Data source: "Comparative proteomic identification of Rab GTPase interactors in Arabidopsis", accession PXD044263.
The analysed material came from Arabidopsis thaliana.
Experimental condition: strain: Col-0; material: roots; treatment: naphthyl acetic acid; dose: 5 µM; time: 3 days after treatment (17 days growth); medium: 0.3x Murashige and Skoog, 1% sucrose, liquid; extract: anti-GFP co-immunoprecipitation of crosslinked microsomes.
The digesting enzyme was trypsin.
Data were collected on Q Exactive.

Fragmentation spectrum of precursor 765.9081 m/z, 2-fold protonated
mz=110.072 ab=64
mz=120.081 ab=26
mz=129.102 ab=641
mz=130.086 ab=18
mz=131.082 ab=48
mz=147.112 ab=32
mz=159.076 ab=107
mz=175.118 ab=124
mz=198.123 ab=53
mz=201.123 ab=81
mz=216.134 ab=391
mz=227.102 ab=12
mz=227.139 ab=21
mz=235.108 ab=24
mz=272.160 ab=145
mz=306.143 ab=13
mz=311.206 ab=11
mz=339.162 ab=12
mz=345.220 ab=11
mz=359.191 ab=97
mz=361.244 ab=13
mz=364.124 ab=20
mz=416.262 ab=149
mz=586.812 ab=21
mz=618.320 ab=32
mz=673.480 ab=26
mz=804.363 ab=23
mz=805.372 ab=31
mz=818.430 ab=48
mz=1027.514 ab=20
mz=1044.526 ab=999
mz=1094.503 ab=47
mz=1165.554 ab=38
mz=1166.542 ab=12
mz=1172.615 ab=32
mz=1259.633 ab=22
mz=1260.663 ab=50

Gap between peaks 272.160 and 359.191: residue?
The spacing comes out at 87.031. That corresponds to serine (S), residue mass 87.032.

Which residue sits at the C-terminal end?
R, arginine.

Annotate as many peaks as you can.
m/z 175.118: y1
m/z 345.220: y3
m/z 416.262: y4
m/z 618.320: y6
m/z 818.430: y8
m/z 1044.526: y10
m/z 1172.615: y11
m/z 586.812: y11²⁺
m/z 1259.633: y12
m/z 159.076: b2
m/z 272.160: b3
m/z 359.191: b4
m/z 1027.514: y10-NH3
m/z 131.082: a2
m/z 198.123: SK-H2O internal
m/z 201.123: LS internal
m/z 216.134: SK internal
m/z 227.102: PE internal

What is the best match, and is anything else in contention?
SALSKPESISDAAVR
Posterior probability: 99%

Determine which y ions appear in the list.
y1, y3, y4, y6, y8, y10, y11 and y12.